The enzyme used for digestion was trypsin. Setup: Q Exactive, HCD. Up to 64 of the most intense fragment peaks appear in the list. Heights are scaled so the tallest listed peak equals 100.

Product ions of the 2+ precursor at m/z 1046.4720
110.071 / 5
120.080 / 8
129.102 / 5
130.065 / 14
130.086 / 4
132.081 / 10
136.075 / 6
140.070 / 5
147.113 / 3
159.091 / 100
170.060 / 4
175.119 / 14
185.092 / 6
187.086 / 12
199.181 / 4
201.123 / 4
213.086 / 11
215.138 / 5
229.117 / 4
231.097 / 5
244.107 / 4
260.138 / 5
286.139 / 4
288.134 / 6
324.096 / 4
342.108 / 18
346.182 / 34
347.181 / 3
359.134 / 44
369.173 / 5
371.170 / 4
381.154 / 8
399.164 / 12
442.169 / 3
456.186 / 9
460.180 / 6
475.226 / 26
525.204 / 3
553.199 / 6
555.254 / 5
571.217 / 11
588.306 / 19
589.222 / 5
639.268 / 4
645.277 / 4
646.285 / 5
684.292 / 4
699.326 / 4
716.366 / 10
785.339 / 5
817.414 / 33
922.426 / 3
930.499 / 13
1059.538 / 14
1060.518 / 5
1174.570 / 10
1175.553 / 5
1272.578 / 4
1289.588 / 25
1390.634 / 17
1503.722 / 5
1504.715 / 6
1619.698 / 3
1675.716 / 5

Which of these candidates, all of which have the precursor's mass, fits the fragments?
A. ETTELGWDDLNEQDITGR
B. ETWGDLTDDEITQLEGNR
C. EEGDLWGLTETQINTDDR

B

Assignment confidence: secure
Assignments:
159.091	imm W
359.134	int WGD
346.182	y3
817.414	y7
475.226	y4
1289.588	y11
588.306	y5
1390.634	y12
175.119	y1
1059.538	y9
930.499	y8
399.164	b3-H2O
213.086	b2-H2O
571.217	b5-H2O
716.366	y6
1174.570	y10
456.186	b4-H2O
288.134	int TW
460.180	int TWGD
1504.715	y13 isotope
215.138	int LT
231.097	b2
589.222	b5
260.138	int TW-CO
1503.722	y13
785.339	b7-H2O
244.107	int WG
201.123	int DL-CO
684.292	b6-H2O
1272.578	y11-NH3
229.117	int DL
286.139	int GDL
922.426	y16-H2O 2+